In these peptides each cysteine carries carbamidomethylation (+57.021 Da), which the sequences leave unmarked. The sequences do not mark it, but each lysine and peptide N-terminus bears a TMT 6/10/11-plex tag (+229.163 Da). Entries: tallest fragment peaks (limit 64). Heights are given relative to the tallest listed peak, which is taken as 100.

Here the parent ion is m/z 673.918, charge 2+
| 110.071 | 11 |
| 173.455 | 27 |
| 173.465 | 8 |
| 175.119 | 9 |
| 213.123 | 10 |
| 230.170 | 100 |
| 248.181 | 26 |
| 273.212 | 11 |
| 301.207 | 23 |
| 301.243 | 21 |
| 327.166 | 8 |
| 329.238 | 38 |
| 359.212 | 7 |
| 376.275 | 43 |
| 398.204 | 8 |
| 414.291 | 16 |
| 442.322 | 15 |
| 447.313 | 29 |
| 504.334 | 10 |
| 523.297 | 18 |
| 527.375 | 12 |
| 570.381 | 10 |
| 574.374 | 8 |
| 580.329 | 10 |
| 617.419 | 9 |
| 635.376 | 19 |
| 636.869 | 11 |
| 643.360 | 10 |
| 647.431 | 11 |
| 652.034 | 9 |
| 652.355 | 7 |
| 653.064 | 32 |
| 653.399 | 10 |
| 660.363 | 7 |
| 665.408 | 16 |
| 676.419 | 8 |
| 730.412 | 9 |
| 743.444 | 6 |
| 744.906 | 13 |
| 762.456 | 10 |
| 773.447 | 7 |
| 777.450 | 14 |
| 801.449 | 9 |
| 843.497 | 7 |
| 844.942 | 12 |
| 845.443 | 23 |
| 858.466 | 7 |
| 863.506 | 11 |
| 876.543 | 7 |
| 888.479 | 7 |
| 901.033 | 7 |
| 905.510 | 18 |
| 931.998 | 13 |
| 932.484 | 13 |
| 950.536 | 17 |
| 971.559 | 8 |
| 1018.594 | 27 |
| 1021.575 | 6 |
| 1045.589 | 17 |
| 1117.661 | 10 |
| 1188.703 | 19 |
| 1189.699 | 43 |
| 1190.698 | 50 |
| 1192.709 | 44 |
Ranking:
- VIQCLQK (firm, 99%)
Calculated monoisotopic mass: 1345.8157 Da
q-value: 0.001
Protein: AFG1-like ATPase (AFG1L, Q8WV93)
Position in protein: 97-103
Residues the ladder does not order: none
Peak annotations:
| 110.071 | 11 | <unknown>
| 173.455 | 27 | <unknown>
| 173.465 | 8 | <unknown>
| 175.119 | 9 | <unknown>
| 213.123 | 10 | <unknown>
| 230.170 | 100 | <whole tag>
| 248.181 | 26 | <unknown>
| 273.212 | 11 | <unknown>
| 301.207 | 23 | <unknown>
| 301.243 | 21 | <a1>
| 327.166 | 8 | <unknown>
| 329.238 | 38 | <b1>
| 359.212 | 7 | <unknown>
| 376.275 | 43 | <y1>
| 398.204 | 8 | <unknown>
| 414.291 | 16 | <unknown>
| 442.322 | 15 | <b2>
| 447.313 | 29 | <unknown>
| 504.334 | 10 | <y2>
| 523.297 | 18 | <unknown>
| 527.375 | 12 | <unknown>
| 570.381 | 10 | <b3>
| 574.374 | 8 | <unknown>
| 580.329 | 10 | <unknown>
| 617.419 | 9 | <y3>
| 635.376 | 19 | <unknown>
| 636.869 | 11 | <unknown>
| 643.360 | 10 | <unknown>
| 647.431 | 11 | <unknown>
| 652.034 | 9 | <unknown>
| 652.355 | 7 | <unknown>
| 653.064 | 32 | <unknown>
| 653.399 | 10 | <unknown>
| 660.363 | 7 | <unknown>
| 665.408 | 16 | <p-NH3^2>
| 676.419 | 8 | <unknown>
| 730.412 | 9 | <b4>
| 743.444 | 6 | <unknown>
| 744.906 | 13 | <unknown>
| 762.456 | 10 | <unknown>
| 773.447 | 7 | <unknown>
| 777.450 | 14 | <y4>
| 801.449 | 9 | <unknown>
| 843.497 | 7 | <b5>
| 844.942 | 12 | <unknown>
| 845.443 | 23 | <unknown>
| 858.466 | 7 | <unknown>
| 863.506 | 11 | <unknown>
| 876.543 | 7 | <unknown>
| 888.479 | 7 | <y5-NH3>
| 901.033 | 7 | <unknown>
| 905.510 | 18 | <y5>
| 931.998 | 13 | <unknown>
| 932.484 | 13 | <unknown>
| 950.536 | 17 | <unknown>
| 971.559 | 8 | <b6>
| 1018.594 | 27 | <y6>
| 1021.575 | 6 | <unknown>
| 1045.589 | 17 | <unknown>
| 1117.661 | 10 | <unknown>
| 1188.703 | 19 | <unknown>
| 1189.699 | 43 | <unknown>
| 1190.698 | 50 | <unknown>
| 1192.709 | 44 | <unknown>

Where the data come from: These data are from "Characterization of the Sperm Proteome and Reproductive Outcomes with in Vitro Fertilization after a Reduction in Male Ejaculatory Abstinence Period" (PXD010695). This sample is of Homo sapiens origin. Conditions of this sample: material: sperm from semen; clinical group: normal. The sample was digested using trypsin. The mass spectrometer used was Orbitrap Fusion, with HCD as the fragmentation method.